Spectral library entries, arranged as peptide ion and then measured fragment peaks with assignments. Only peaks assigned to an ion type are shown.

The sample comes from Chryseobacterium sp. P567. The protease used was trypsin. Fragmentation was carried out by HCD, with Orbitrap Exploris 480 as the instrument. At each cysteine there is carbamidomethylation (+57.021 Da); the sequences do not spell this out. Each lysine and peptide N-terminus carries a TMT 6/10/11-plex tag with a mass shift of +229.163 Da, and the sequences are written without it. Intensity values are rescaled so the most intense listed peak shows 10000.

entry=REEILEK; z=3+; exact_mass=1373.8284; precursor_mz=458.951
# m/z (Th),relative abundance,ion
193.639,889,b1^2+
230.170,5007,whole tag
258.160,1535,b2^2+
322.682,8857,b3^2+
376.276,7634,y1
379.225,1629,b4^2+
435.767,1870,b5^2+
452.947,699,p-18^3+
487.307,1632,y2-18
498.288,1616,b2-17
500.287,2196,b6^2+
505.318,10000,y2
618.402,5698,y3
627.330,6563,b3-17
644.355,1022,b3
731.486,1919,y4
740.413,3260,b4-17
757.438,1038,b4
842.527,737,a5
853.497,889,b5-17
860.531,631,y5
870.524,884,b5
971.567,504,y6-18
989.568,487,y6
999.566,991,b6
Estimated confidence: firm

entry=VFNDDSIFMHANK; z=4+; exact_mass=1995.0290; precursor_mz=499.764
# m/z (Th),relative abundance,ion
110.071,6797,Imm-H
120.081,7114,Imm-F
173.128,1918,int(SI-28)
181.108,712,int(HA-28)
185.056,508,int(DS-18)
201.123,908,int(SI)
203.066,470,int(DS)
209.103,1354,int(HA)
230.170,4087,whole tag
231.061,451,int(DD)
233.165,424,int(IF-28)
241.111,352,int(MH-28)
261.159,577,int(IF)
269.106,1541,int(MH)
298.139,582,int(DSI-18)
301.244,2275,a1
316.150,426,int(DSI)
329.238,7832,b1
348.191,712,int(SIF)
349.711,8687,y4^2+
376.276,2795,y1
415.231,1975,y5^2+
416.175,1626,int(FMH)
448.311,589,a2
473.292,527,y2-17
476.307,5210,b2
480.252,404,y6-17^2+
487.212,375,int(FMHA)
488.765,3867,y6^2+
490.318,5513,y2
545.305,876,y7^2+
561.355,10000,y3
588.824,1466,y8^2+
590.349,3804,b3
646.337,443,y9^2+
688.349,895,b4-17
698.414,3701,y4
705.376,2751,b4
803.376,1140,b5-17
820.402,2158,b5
829.453,1129,y5
889.423,930,b6-18
890.412,682,b6-17
907.435,867,b6
976.520,508,y6
Estimated confidence: firm